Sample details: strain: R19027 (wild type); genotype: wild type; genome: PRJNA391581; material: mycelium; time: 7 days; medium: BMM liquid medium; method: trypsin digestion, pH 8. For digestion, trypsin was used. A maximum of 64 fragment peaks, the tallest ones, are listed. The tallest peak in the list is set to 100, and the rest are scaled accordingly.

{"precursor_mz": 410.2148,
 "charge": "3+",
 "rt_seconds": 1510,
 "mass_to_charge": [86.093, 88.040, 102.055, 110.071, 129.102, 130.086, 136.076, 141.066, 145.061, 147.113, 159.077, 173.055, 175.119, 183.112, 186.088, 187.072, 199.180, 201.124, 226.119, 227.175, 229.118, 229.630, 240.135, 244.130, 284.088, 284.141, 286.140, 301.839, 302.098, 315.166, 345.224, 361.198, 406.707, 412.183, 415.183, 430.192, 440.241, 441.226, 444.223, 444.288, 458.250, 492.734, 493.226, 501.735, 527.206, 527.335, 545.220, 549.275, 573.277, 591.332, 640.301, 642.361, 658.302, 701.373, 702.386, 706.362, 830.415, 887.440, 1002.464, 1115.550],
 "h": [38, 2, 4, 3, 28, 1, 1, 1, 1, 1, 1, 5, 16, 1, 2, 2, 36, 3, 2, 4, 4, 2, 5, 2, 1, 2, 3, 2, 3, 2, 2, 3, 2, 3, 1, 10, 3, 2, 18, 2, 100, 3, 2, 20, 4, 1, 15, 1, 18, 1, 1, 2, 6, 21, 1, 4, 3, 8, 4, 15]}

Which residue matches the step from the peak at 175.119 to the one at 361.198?
Observed difference: 186.079. Matching residue: tryptophan (W). Residue mass: 186.079.

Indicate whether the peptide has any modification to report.
No, none.

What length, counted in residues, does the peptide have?
Residues: 10.

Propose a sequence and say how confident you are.
IIDGEKDPWR
Match probability: 99%

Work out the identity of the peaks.
D immonium 88.040; E immonium 102.055; DG-CO internal 145.061; GE-CO internal 159.077; DG internal 173.055; y1 175.119; GE internal 187.072; a2 199.180; ID-CO internal 201.124; b2 227.175; ID internal 229.118; y3++ 229.630; KD internal 244.130; DGE-H2O internal 284.088; PW internal 284.141; IDG internal 286.140; DGE internal 302.098; GEK internal 315.166; y2 361.198; y6-H2O++ 406.707; IDGE internal 415.183; DGEK internal 430.192; y3-H2O 440.241; y3-NH3 441.226; y7++ 444.223; y3 458.250; y8-H2O++ 492.734; y8-NH3++ 493.226; y8++ 501.735; y9-H2O++ 549.275; y4 573.277; y5 701.373; y6 830.415; y7 887.440; y8 1002.464; y9 1115.550

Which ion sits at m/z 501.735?
The ion observed at m/z 501.735 is y8++. It represents the last 8 residues (DGEKDPWR), charge 2+.

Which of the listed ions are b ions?
b2.

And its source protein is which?
Uncharacterized protein (SMACR_01511, A0A8S8ZJU7), residues 467 to 476.

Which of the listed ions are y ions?
y1, y2, y3, y4, y5, y6, y7, y8 and y9.